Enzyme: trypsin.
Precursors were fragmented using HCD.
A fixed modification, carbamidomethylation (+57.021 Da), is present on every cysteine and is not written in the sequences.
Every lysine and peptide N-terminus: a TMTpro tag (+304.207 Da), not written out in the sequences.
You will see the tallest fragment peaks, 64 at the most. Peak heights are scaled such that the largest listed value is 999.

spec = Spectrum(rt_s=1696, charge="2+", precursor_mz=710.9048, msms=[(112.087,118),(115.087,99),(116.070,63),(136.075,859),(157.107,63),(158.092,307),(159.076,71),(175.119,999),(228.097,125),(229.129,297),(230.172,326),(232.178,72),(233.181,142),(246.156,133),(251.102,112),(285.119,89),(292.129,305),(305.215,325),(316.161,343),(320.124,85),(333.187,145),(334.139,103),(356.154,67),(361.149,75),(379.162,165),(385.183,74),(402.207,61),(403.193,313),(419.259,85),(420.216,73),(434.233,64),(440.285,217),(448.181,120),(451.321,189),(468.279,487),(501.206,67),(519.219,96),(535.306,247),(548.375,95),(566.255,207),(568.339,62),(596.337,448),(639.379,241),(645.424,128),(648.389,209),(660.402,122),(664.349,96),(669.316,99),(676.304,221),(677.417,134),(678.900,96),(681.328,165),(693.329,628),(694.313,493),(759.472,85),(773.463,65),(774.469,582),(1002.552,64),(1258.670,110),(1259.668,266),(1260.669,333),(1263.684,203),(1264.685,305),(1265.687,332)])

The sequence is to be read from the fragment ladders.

Charge 2+ and m/z 710.9048 put the neutral mass of the precursor at 1419.795 Da.

y fragments, read from the C-terminus, starting with one water and one proton (19.018):
y1 175.119: +156.101 = R
y2 246.156: +71.037 = A
y3 333.187: +87.031 = S
y4 434.233: +101.046 = T
y? 1002.552: +568.319 = a gap, left open
Beyond the last y ion, up to the whole peptide (MH+): 418.25 = N with the terminal +304.21

b series, read from the N-terminus, starting from a proton (1.007):
b1 419.259: +418.252 = N with the terminal +304.21
b3 660.402: +241.143 = a mass that would fit L/I + Q
b4 759.472: +99.070 = V

From b 759.472, y 434.233 and the neutral mass: 228.10 = a mass that would fit D + L/I, or E + V, or M + P, or N + N

Result: N[gap 241.143]V[gap 228.10]TSAR, incomplete where a mass is shown.

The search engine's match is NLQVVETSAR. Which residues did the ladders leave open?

241.143: LQ, 241.143 by calculation
228.10: VE, 228.111 by calculation
The peptide's calculated mass is 1419.801 Da.

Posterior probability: 99%
Fragment annotation:
112.087: imm R-NH3
157.107: y(1)-H2O
158.092: y(1)-NH3
175.119: y(1)
229.129: y(2)-NH3
246.156: y(2)
305.215: tag ion
316.161: y(3)-NH3
333.187: y(3)
419.259: b(1)
434.233: y(4)
660.402: b(3)
759.472: b(4)
1002.552: y(9)